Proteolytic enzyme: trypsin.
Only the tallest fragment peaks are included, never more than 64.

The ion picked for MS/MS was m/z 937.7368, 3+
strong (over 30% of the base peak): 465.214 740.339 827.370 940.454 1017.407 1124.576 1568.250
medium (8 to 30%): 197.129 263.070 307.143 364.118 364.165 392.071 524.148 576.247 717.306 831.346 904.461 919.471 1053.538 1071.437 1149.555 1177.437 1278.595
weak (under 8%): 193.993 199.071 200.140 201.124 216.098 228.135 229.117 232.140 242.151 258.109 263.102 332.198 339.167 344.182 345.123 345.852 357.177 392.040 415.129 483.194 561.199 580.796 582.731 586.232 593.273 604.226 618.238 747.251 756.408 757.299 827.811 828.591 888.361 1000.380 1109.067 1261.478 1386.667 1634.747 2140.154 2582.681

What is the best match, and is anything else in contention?
VPSC(cam)C(cam)LNGEC(cam)TM(ox)DFALLSFQTGC(cam)K [0.99]

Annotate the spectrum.
827.370 y7; 940.454 y8; 1017.407 b9; 465.214 y4; 1124.576 y10; 740.339 y6; 1053.538 y9; 831.346 b7; 524.148 int(C(cam)TM(ox)D); 1177.437 b10; 364.118 int(TM(ox)D); 263.070 int(M(ox)D); 364.165 y3; 197.129 b2; 576.247 y5-17; 717.306 b6; 307.143 y2; 1386.667 y12; 1634.747 y14; 201.124 int(LS); 1261.478 b11-17; 888.361 b8; 228.135 int(LN); 200.140 int(LN-28); 604.226 b5; 1000.380 b9-17; 593.273 y5; 345.123 int(PSC(cam)); 618.238 int(PSC(cam)C(cam)L); 332.198 int(FAL); 263.102 int(DF)

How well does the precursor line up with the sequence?
Theoretical m/z 937.7353; mass error +1.5 ppm.

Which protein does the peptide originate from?
Tetraspanin (A0A3Q0KGQ8), residues 135 to 158.